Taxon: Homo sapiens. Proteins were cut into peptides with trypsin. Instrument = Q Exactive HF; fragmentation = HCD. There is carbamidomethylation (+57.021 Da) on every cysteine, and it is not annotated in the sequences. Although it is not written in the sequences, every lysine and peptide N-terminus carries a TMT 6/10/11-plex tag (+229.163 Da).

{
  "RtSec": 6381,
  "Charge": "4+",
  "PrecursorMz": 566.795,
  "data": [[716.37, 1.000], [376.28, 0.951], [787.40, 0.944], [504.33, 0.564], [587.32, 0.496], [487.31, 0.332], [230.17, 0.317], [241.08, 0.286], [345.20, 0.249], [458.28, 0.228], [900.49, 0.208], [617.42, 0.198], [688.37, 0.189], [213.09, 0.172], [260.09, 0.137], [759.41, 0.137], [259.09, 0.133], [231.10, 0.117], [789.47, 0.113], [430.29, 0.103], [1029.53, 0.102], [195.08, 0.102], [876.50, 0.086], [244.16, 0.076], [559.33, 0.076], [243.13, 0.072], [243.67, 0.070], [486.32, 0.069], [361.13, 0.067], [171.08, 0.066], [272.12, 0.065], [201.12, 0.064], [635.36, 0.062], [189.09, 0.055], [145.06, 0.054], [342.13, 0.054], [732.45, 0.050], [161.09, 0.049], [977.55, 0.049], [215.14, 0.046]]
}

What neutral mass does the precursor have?
By the relation M = (m/z − 1.00728) × 4, M is 2263.151 Da.

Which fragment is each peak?
| m/z | ion |
|---|---|
| 376.28 | y1 +K |
| 504.33 | y2 +Q |
| 617.42 | y3 +L |
| 732.45 | y4 +D |
| 789.47 | y5 +G |
| 876.50 | y6 +S |
| 977.55 | y7 +T |
| 345.20 | b1 +D |
| 458.28 | b2 +I |
| 587.32 | b3 +E |
| 716.37 | b4 +E |
| 787.40 | b5 +A |
| 900.49 | b6 +I |
| 1029.53 | b7 +E |
| 486.32 | y2-H2O |
| 487.31 | y2-NH3 |
| 244.16 | y2-NH3++ |
| 430.29 | a2 |
| 559.33 | a3 |
| 688.37 | a4 |
| 759.41 | a5 |
| 145.06 | int(SG) |
| 161.09 | int(TS-CO) |
| 171.08 | int(TS-H2O) |
| 189.09 | int(TS) |
| 213.09 | int(ET-H2O) |
| 215.14 | int(IE-CO) |
| 231.10 | int(ET) |
| 241.08 | int(EE-H2O) |
| 243.13 | int(IE) |
| 259.09 | int(EE) |
| 260.09 | int(SGD) |
| 361.13 | int(TSGD) |
| 230.17 | cleaved tag |

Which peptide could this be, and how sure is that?
DIEEAIEEETSGDLQK
Conf.: firm

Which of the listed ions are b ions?
b1, b2, b3, b4, b5, b6 and b7.